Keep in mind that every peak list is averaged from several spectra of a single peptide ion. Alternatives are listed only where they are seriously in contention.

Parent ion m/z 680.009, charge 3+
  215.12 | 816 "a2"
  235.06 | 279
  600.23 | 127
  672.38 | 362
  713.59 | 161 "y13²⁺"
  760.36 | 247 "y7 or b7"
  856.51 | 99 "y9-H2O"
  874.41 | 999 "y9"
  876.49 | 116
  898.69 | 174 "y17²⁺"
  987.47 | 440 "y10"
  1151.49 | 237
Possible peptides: {"ELELAGFQYLGGPTDGDKK": "90%"}
Modified residues: none; Matched intensity: 72%; Bonds covered: 4 of 18; Order taken from the database: E1-L2, E3-G6, F7-Y9, G11-K19

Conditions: The sample was prepared from Zea mays. Acquired with HCD fragmentation. MS2 resolution: low (0.5 m/z tolerance).